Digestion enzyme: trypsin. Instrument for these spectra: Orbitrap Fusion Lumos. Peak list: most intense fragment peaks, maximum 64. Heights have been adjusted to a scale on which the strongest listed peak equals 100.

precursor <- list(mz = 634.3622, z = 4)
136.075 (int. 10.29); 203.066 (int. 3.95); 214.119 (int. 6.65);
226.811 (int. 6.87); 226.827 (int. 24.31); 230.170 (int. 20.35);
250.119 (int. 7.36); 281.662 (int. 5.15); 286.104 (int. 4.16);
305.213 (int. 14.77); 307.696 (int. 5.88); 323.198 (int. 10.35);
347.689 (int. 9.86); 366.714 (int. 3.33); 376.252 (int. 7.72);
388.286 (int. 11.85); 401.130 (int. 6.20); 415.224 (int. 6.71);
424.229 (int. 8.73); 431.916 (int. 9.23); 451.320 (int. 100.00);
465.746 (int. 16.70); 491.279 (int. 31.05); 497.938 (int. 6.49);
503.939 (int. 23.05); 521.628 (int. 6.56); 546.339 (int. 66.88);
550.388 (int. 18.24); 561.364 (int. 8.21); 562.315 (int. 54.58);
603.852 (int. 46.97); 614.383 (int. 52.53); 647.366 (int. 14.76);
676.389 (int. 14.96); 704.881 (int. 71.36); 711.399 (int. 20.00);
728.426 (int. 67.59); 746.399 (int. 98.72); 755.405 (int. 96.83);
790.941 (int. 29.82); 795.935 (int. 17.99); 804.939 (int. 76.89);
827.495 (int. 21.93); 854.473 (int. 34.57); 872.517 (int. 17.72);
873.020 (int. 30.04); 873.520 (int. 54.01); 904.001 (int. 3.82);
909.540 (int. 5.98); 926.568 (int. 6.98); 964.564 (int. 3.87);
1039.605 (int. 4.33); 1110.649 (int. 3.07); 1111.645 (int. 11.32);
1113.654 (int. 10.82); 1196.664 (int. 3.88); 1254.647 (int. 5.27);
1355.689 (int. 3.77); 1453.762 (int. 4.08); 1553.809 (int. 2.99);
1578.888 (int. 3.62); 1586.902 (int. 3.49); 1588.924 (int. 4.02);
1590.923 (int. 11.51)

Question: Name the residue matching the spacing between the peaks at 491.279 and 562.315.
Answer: The observed gap, 71.036, agrees with the residue mass of alanine (A), 71.037.

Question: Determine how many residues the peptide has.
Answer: Peptide length = 15 residues.

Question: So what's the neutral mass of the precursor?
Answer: Neutral mass = 4 × (m/z − 1.00728) = 2533.420 Da.

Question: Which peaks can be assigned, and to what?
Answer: 451.320 (y1); 614.383 (y2); 307.696 (y2++); 728.426 (y3); 827.495 (y4); 926.568 (y5); 491.279 (b2); 562.315 (b3); 546.339 (b5++); 603.852 (b6++); 647.366 (b7++); 704.881 (b8++); 755.405 (b9++); 804.939 (b10++); 854.473 (b11++); 904.001 (b12++); 711.399 (y3-NH3); 909.540 (y5-NH3); 746.399 (b9-H2O++); 795.935 (b10-H2O++); 203.066 (internal DS); 214.119 (internal VN); 136.075 (Imm-Y); 305.213 (tag ion)

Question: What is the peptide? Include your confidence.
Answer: (+304.21)-GEAPK(+304.21)DSDTVVVNYK(+304.21) [99%]

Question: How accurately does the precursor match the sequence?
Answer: Error -0.5 ppm vs. calculated m/z 634.3625.